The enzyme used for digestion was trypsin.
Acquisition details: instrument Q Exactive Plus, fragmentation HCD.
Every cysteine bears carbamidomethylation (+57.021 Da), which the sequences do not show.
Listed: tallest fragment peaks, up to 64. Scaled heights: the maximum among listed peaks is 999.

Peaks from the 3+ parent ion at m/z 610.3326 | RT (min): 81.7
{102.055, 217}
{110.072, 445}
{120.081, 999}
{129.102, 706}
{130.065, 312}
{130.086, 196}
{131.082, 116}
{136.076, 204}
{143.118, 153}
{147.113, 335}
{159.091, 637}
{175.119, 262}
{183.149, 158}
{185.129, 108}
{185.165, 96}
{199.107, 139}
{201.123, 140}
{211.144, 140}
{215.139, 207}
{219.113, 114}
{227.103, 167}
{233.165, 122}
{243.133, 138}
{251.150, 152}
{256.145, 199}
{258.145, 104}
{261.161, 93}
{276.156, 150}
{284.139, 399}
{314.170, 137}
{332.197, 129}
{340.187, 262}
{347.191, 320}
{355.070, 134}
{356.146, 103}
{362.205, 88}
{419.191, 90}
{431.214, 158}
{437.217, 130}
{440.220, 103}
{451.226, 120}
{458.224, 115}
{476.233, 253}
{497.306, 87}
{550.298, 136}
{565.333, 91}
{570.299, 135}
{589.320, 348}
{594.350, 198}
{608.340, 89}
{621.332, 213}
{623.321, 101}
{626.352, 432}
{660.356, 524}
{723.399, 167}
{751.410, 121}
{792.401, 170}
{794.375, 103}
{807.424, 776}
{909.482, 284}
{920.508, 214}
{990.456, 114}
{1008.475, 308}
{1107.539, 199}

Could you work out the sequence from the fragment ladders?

The precursor has m/z 610.3326 and charge 3+, which gives a neutral mass of 1827.976 Da.

Starting from water plus a proton (19.018), the y series reads from the C-terminus:
y1 147.113: +128.095 = K
y2 276.156: +129.043 = E
y3 347.191: +71.035 = A
y4 476.233: +129.042 = E
y5 589.320: +113.087 = L/I
y6 660.356: +71.036 = A
y7 807.424: +147.068 = F
y8 920.508: +113.084 = L/I
How far from the last y ion to MH+? 908.48 = a gap (residues unknown)

Stepping through the b ions from the N-terminus, beginning from a proton (1.007):
b? 497.306: +496.299 = a gap (residues unknown)
b? 626.352: +129.046 = E
b? 723.399: +97.047 = P
b? 909.482: +186.083 = W

That gives <gap 496.299>EPWLFALEAEK; these steps do not settle the rest. I and L are not distinguished.

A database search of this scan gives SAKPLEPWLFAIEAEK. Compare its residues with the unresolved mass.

SAKPL weighs 496.301, for the gap of 496.299.
Its calculated mass is 1827.977 Da, and the precursor gives 1827.976.

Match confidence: 0.99
Fragment annotation: Imm-E (102.055), Imm-F (120.081), y1-H2O (129.102), y1-NH3 (130.086), a2 (131.082), y1 (147.113), Imm-W (159.091), internal-PL-CO (183.149), internal-AI (185.129), internal-EP-CO (199.107), internal-PL (211.144), internal-LE-CO (215.139), internal-FA (219.113), internal-EP (227.103), internal-LF-CO (233.165), internal-LE (243.133), internal-PW-CO (256.145), y2-H2O (258.145), internal-LF (261.161), y2 (276.156), internal-PW (284.139), internal-AIE (314.170), internal-LFA (332.197), internal-PLE (340.187), y3 (347.191), b7++ (362.205), y4-H2O (458.224), y4 (476.233), b5 (497.306), y5 (589.320), b6-H2O (608.340), internal-PLEPW (623.321), b6 (626.352), y6 (660.356), b7 (723.399), y7 (807.424), b8 (909.482), y8 (920.508)